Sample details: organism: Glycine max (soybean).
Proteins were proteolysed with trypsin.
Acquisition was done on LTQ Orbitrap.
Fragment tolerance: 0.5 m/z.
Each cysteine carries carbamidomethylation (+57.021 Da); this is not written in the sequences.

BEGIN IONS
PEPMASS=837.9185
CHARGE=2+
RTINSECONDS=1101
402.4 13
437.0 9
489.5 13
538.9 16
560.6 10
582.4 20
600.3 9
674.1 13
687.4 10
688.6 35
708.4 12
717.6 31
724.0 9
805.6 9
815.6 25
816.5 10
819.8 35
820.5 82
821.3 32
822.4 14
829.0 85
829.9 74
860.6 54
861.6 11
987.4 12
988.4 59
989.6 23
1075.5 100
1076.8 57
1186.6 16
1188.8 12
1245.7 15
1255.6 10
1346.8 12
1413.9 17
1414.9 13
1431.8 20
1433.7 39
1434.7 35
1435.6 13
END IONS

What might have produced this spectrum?
LQSTGISGAGDGAASSAPK
Match confidence: confident, 99%

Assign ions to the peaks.
| m/z | ion |
|---|---|
| 489.5 | y5 |
| 560.6 | y6 |
| 688.6 | y8 |
| 860.6 | y10 |
| 988.4 | y12 |
| 1075.5 | y13 |
| 1188.8 | y14 |
| 1245.7 | y15 |
| 1346.8 | y16 |
| 674.1 | y16(2+) |
| 1433.7 | y17 |
| 717.6 | y17(2+) |
| 600.3 | b6 |
| 687.4 | b7 |
| 815.6 | b9 |
| 987.4 | b11 |
| 1186.6 | b14 |
| 1431.8 | b17 |
| 582.4 | b6-18 |
| 1255.6 | b15-18 |
| 1413.9 | b17-18 |
| 402.4 | y4 or a4 |
| 829.0 | parent-18(2+) |
| 816.5 | b9 isotope |
| 861.6 | y10 isotope |
| 1414.9 | b17-18 isotope |
| 1434.7 | y17 isotope |

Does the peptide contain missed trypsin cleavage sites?
None present.

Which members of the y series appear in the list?
y5, y6, y8, y10, y12, y13, y14, y15, y16 and y17.